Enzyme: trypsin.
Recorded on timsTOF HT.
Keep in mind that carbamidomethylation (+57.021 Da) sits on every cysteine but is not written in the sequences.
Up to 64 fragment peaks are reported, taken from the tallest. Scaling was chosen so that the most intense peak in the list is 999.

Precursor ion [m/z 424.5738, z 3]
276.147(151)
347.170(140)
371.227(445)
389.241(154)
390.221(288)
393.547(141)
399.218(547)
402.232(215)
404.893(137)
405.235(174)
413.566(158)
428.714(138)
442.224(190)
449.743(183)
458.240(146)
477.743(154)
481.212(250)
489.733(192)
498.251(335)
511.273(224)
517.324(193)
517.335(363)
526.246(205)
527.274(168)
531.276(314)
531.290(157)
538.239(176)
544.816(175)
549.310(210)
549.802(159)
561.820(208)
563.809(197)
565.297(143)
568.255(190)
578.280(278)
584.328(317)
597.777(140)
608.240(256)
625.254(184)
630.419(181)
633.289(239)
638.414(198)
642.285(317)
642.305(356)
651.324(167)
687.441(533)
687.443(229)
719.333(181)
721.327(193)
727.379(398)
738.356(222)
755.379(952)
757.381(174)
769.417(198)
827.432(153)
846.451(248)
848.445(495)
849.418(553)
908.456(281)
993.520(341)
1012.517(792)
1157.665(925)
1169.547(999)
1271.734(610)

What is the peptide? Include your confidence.
NARQDGLKELK
Confidence: 99%

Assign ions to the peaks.
371.227 = y3-H2O+ | 389.241 = y3+ | 498.251 = b9-NH3++ | 517.335 = y4+ | 630.419 = y5+ | 687.441 = y6+ | 738.356 = b7-NH3+ | 755.379 = b7+ | 1012.517 = b9+ | 1157.665 = y10+

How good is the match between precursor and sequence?
The computed m/z is 424.5737; the error is therefore +0.2 ppm.

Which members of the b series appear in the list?
b7 and b9.